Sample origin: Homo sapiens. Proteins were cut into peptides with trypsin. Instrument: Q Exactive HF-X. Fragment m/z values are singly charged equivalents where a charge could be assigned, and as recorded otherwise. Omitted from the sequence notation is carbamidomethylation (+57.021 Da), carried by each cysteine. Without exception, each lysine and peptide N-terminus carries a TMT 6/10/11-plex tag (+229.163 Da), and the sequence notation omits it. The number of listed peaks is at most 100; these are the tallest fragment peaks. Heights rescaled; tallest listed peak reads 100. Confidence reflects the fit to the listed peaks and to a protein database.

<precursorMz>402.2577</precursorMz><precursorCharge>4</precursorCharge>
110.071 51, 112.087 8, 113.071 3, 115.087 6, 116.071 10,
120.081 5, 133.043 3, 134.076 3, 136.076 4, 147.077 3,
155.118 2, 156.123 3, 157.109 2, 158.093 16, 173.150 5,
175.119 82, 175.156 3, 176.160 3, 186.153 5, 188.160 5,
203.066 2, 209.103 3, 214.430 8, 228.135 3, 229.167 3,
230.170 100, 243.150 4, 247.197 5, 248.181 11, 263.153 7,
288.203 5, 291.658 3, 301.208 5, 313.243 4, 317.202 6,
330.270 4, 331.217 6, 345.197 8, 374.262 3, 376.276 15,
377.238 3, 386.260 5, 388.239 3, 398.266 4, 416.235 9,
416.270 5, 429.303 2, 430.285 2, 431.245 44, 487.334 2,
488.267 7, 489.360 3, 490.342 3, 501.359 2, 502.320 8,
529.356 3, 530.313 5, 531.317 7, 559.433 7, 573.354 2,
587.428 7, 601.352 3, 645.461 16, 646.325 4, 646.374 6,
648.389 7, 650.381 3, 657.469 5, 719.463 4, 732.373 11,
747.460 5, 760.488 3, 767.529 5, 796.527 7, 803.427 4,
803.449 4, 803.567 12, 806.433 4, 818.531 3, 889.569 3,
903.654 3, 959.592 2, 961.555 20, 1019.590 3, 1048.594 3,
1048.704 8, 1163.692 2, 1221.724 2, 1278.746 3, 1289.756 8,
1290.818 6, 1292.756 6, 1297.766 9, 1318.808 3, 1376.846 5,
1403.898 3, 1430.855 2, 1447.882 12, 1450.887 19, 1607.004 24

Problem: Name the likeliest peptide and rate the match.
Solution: KCVDKIR - 0.99

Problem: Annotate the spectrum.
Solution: immonium R-NH3 at 112.087, immonium C(cam) at 133.043, y1-H2O at 157.109, y1-NH3 at 158.093, y1 at 175.119, intact tag at 230.170, y2 at 288.203, y5++ at 430.285, a1 at 559.433, b1 at 587.428, y3 at 645.461, a2 at 719.463, b2 at 747.460, y4 at 760.488, a3 at 818.531, b4 at 961.555, y6 at 1019.590, a5 at 1290.818, b5 at 1318.808

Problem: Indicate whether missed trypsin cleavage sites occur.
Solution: 2: after K1 and K5.

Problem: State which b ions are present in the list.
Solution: b1, b2, b4 and b5.

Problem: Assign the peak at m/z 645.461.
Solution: m/z 645.461 is y3: the last 3 residues (KIR), charge 1+.

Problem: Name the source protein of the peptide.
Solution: DNA topoisomerase 1 (TOP1, P11387), residues 452 to 458.